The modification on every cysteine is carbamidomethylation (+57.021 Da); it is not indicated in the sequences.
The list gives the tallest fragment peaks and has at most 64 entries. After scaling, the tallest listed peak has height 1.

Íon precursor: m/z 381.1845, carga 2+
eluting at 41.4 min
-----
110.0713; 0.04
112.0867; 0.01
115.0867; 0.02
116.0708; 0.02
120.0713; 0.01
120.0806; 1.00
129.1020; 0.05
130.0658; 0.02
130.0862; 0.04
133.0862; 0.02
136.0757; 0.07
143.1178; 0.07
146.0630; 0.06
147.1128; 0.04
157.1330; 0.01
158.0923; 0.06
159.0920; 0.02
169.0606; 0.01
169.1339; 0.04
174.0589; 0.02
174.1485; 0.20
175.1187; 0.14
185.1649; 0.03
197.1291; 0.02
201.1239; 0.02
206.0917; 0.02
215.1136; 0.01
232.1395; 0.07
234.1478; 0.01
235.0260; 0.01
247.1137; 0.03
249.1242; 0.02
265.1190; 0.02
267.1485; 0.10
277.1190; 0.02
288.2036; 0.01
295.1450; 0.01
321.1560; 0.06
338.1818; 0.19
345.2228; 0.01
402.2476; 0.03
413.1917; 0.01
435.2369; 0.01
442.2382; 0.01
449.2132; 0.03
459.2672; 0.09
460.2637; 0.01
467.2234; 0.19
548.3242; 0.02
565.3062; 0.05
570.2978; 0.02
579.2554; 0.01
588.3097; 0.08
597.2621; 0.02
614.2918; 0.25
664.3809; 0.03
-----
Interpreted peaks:
ion	m/z
y1+	175.1187
y2+	232.1395
y3+	345.2228
y4+	402.2476
y5+	459.2672
y6+	588.3097
b1+	174.0589
y1-NH3+	158.0923
y2-NH3+	215.1136
y5-NH3+	442.2382
y6-H2O+	570.2978
a1+	146.0630
immonium R-NH3	112.0867
Matches: {"(ac)-MEGGLGR": 0.99}
PTMs: acetylation on the N-terminus; Precursor mass error: +0.9 ppm; Intensity explained: 18%; Protein match: Sepiapterin reductase (SPR, P35270); Species: Homo sapiens; Observed mass: 760.354 Da; Residues whose order the peaks leave open: none

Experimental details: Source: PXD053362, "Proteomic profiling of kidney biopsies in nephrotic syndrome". The sample derives from Homo sapiens. Experimental condition: material: laser-microdissected kidney biopsy tissue (FFPE); clinical group: idiopathic nephrotic syndrome. Proteins were proteolysed with trypsin. Precursors were fragmented using HCD; instrument: Orbitrap Exploris 480.